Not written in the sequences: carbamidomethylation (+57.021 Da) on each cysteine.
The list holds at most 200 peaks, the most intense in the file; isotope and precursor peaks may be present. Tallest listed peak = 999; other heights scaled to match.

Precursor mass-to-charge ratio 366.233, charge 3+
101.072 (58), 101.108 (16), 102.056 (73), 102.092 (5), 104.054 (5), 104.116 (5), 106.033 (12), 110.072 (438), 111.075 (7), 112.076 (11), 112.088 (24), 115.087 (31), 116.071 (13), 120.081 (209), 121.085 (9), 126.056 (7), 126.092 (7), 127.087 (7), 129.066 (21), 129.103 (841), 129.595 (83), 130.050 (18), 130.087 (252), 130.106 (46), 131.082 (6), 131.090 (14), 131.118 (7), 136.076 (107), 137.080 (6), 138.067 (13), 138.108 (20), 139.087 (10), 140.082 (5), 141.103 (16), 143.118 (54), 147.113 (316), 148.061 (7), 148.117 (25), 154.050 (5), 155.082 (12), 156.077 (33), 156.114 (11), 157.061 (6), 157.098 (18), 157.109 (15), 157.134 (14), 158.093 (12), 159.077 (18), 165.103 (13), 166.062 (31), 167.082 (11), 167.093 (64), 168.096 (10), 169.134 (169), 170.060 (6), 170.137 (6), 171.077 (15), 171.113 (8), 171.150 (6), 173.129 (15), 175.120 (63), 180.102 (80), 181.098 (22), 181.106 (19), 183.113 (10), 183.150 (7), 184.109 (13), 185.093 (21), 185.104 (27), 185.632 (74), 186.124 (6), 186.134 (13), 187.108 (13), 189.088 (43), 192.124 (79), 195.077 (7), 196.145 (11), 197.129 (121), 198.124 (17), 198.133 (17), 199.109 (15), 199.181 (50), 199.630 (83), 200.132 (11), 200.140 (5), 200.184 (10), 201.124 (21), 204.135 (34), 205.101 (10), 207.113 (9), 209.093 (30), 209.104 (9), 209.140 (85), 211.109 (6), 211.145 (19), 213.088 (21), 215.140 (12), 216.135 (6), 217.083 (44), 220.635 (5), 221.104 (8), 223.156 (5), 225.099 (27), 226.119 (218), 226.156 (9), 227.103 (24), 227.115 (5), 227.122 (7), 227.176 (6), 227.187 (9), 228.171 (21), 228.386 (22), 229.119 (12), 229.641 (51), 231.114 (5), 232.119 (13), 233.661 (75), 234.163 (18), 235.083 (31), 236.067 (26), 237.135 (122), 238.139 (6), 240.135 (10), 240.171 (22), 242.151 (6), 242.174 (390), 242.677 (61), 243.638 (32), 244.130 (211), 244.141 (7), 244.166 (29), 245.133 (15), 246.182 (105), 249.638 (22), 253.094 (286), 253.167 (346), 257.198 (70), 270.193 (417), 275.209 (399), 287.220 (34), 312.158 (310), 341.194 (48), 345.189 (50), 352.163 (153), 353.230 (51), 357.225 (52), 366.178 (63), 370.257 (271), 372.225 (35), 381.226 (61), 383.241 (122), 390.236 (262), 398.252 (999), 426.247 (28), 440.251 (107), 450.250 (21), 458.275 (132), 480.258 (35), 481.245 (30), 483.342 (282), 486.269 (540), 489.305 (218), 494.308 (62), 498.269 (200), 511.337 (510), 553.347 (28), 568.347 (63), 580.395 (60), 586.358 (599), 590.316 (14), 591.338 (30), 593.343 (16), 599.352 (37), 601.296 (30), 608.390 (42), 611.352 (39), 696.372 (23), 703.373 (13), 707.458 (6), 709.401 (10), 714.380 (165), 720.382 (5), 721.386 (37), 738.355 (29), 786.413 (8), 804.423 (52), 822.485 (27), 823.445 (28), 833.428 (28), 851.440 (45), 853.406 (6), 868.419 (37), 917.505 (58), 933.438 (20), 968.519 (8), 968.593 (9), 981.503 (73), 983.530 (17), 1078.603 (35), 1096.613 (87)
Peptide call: IRQLPVDKK
Assignment confidence: near certain, 99%
Runners-up: none close
Modified residues: none
Chemical formula: C49H89N15O13
Peak labels: Imm-Q 101.072 | Imm-K 101.108 | Imm-R-NH3 112.088 | b(2)-NH3(2+) 127.087 | y(1)-H2O 129.103 | y(2)-NH3(2+) 129.595 | y(1)-NH3 130.087 | y(1)-NH3 13C 131.090 | y(2)(2+) 138.108 | y(1) 147.113 | y(1) 13C 148.117 | y(3)-NH3(2+) 187.108 | b(3)(2+) 199.630 | b(3)(2+) 13C 200.132 | b(2)-NH3 253.167 | y(2)-H2O 257.198 | b(2) 270.193 | y(2) 275.209 | internal-PVD 312.158 | a(3) 370.257 | y(3)-H2O 372.225 | b(3)-NH3 381.226 | y(3) 390.236 | b(3) 398.252 | internal-PVDK 440.251 | a(4) 483.342 | y(4) 489.305 | b(4)-NH3 494.308 | b(4) 511.337 | y(5)-H2O 568.347 | a(5) 580.395 | y(5) 586.358 | b(5) 608.390 | b(6) 707.458 | b(7) 822.485

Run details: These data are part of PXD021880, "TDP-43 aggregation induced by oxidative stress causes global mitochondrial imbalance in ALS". organism=Mus musculus. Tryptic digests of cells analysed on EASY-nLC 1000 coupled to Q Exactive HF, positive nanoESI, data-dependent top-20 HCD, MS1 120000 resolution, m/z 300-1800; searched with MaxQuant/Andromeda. Peptides were generated by digestion with trypsin. What were the spectra measured on? Q Exactive HF. Note that fragments of known charge are reported as if singly charged.